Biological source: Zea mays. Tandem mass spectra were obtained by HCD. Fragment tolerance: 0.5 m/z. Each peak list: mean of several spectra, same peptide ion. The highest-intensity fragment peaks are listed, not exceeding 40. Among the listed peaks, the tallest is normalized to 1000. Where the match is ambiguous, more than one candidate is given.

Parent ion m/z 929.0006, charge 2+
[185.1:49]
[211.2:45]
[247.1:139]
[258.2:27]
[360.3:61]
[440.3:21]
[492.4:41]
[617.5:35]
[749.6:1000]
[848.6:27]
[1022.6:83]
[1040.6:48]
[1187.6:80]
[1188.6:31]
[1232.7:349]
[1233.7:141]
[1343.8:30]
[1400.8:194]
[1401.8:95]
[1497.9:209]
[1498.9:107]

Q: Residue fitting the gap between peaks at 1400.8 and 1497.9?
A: Difference 97.1, in line with proline (P) (residue mass 97.1).

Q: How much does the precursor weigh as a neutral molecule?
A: Applying (m/z − 1.00728) × 2 yields 1855.987 Da.

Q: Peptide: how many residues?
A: 17 residues.

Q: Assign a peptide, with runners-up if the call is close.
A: VM(+15.99)LPPAPLSSVQEFAVR
Conf.: high, 99%

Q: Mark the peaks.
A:
mz,ion
492.4,y_4
848.6,y_7
1022.6,y_9
1232.7,y_11
1400.8,y_13
1497.9,y_14
247.1,b_2
360.3,b_3
440.3,b_4-NH3
749.6,y_14²⁺ or y_6
1233.7,y_11+i
1401.8,y_13+i
1498.9,y_14+i

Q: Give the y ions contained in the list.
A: y4, y7, y9, y11, y13 and y14.

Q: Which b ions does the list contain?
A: b2 and b3.

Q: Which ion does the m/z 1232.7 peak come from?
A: mz=1232.7; ion=y_11; description=the last 11 residues (PLSSVQEFAVR), charge 1+